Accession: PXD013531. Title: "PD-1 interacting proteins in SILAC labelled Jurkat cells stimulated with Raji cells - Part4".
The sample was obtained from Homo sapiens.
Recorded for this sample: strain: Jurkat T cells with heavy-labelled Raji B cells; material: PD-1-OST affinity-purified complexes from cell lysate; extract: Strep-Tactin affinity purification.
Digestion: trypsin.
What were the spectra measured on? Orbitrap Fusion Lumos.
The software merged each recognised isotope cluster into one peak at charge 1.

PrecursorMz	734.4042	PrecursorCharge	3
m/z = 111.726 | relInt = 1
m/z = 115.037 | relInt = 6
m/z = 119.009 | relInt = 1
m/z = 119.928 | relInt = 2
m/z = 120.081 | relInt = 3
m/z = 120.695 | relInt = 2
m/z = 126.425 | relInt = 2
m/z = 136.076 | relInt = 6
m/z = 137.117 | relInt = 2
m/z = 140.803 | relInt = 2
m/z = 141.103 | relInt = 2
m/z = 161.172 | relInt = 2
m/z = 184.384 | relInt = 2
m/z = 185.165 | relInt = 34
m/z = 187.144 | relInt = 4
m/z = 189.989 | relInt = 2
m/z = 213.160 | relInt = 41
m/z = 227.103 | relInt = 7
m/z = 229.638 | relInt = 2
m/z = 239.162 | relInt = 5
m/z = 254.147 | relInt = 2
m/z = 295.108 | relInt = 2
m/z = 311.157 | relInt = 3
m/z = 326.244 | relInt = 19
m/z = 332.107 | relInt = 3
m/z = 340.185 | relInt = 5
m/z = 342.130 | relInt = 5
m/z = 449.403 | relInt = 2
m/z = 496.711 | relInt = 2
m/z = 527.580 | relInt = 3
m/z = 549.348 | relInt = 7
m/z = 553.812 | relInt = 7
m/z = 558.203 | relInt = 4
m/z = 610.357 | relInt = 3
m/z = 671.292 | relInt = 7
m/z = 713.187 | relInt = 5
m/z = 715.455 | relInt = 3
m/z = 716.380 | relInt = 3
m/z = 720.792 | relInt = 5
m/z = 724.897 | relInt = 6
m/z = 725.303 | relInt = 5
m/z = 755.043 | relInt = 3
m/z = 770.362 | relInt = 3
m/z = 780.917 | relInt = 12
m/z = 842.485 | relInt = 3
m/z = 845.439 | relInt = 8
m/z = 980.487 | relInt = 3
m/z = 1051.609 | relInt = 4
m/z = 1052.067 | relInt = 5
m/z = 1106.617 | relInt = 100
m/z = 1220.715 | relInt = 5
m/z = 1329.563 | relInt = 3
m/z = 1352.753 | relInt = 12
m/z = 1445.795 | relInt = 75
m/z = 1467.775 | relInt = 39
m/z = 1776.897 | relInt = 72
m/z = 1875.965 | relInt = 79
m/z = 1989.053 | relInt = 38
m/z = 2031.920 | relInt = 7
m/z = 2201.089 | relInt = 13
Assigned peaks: 549.35 y(5); 715.46 y(6) +R[+10.0083]; 1106.62 y(9) +PYM; 553.81 y(9)++; 610.36 y(10)++ +L; 1445.80 y(12) +PE; 780.92 y(13)++ +D; 845.44 y(14)++ +E; 1776.90 y(15) +S; 1875.97 y(16) +V; 1989.05 y(17) +I; 213.16 b(2) +VL; 326.24 b(3) +I; 137.12 y(1)-H2O; 185.17 a(2); 227.10 int PE; 332.11 int SED; 340.19 int PEL; 342.13 int EDP; 136.08 Imm-Y
Interpretation: VLIVSEDPELPYMR[+10.0083]PPLSK[+8.0142]
Assignment confidence: 99%
Close rivals: none close
Elemental formula: C88[13C]12H163N17[15N]6O29S | Monoisotopic mass: 2200.1932 Da | Matched intensity: 74% | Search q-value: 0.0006 | Protein's organism: Homo sapiens | Observed mass: 2200.191 Da | Order not shown by the fragments: V1-L2, P8-E9, P11-M13, P15-K19